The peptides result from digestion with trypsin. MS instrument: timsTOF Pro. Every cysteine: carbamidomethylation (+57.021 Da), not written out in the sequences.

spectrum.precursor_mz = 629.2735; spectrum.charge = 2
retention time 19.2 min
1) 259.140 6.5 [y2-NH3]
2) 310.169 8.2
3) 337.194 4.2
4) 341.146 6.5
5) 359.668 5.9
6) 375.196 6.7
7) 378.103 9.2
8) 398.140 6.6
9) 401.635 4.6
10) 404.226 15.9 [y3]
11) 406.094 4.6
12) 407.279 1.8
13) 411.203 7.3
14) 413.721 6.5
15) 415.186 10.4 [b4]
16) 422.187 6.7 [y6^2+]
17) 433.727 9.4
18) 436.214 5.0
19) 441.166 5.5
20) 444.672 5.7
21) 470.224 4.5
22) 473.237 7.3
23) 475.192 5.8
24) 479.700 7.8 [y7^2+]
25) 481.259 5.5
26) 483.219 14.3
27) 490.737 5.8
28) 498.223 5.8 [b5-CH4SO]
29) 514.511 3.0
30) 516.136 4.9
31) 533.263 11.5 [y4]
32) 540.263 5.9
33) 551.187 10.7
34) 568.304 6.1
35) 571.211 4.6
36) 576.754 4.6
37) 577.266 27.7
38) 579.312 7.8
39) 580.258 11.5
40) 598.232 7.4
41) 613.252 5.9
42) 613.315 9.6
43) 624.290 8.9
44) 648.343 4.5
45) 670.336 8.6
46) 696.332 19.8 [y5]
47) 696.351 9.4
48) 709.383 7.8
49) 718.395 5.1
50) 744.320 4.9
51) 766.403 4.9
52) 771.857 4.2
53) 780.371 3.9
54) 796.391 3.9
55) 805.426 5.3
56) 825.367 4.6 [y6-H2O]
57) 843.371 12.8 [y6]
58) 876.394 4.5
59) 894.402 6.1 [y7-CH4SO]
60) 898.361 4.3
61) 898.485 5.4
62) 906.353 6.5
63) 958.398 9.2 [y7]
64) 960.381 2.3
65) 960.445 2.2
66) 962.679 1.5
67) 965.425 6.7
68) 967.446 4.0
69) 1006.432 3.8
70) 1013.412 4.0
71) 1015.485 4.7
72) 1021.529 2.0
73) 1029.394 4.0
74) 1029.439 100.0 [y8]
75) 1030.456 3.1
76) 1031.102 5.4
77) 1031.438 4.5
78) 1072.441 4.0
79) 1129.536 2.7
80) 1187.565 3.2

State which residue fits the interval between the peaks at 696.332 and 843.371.
The residue mass of methionine (M) with oxidation is 147.035, which matches the gap of 147.039.

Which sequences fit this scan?
DIADM(ox)YEQTR (99%)

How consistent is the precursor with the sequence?
The mass error is -1.5 ppm, as the calculated m/z is 629.2744.

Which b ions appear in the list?
b4.

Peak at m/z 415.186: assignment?
That's b4 at m/z 415.186, in other words the first 4 residues (DIAD), charge 1+.

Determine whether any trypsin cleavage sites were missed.
No site was missed.